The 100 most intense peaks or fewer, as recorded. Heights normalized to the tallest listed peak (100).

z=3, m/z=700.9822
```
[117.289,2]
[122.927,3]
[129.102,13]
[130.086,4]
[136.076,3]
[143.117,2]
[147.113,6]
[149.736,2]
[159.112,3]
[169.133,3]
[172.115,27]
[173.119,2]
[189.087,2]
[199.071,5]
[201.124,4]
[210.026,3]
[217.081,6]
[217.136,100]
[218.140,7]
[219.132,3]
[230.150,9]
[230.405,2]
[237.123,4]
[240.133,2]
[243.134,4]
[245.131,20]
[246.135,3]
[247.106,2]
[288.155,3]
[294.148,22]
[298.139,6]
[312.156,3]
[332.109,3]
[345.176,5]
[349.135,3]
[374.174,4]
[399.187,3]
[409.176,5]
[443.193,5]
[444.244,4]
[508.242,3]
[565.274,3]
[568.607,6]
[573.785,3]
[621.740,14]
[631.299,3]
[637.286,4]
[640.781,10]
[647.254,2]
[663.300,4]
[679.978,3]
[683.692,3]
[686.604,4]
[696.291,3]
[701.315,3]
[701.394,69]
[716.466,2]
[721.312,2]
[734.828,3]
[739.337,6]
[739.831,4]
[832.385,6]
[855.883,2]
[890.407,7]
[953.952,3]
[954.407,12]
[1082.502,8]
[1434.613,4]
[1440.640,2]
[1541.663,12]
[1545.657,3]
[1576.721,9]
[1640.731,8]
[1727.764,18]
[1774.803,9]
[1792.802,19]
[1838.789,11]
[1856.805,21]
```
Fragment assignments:
147.113	y1 +K
294.148	y2 +M[Oxidation]
409.176	y3 +D
508.242	y4 +V
637.286	y5 +E
954.407	y8 +STE
1082.502	y9 +K
663.300	y11++ +N[Deamidated]Q
1541.663	y13 +TD
1640.731	y14 +V
1727.764	y15 +S
1856.805	y16 +E
245.131	b2 +MI
374.174	b3 +E
129.102	y1-H2O
130.086	y1-NH3
230.150	y2-CH4SO
345.176	y3-CH4SO
444.244	y4-CH4SO
890.407	y8-CH4SO
631.299	y11-CH4SO++
1792.802	y16-CH4SO
1838.789	y16-H2O
443.193	b4-H2O
217.136	a2
189.087	int ST
199.071	int ES-H2O
201.124	int VT
217.081	int ES
243.134	int IE
288.155	int SVT
332.109	int TDN[Deamidated]
218.140	a2 M+1
246.135	b2 M+1
Assignment: MIESVTDN[Deamidated]QKSTEEVDM[Oxidation]K
Match probability: 65%
Competing matches: MIESVTDNQ[Deamidated]KSTEEVDM[Oxidation]K (confidence 35%)
The site of the modification is ambiguous.
From protein: Ubiquitin carboxyl-terminal hydrolase 16 (USP16, Q9Y5T5); Measured neutral mass: 2099.925 Da

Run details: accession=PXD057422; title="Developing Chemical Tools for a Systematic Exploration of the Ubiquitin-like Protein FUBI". The biological material was derived from Homo sapiens. Experimental condition: strain: HEK293T; material: cell lysate pulldown; extract: neutravidin affinity pulldown. Digestion: trypsin. The mass spectrometer used for acquisition was Orbitrap Exploris 480. Fragment m/z values are singly charged equivalents where a charge could be assigned, and as recorded otherwise.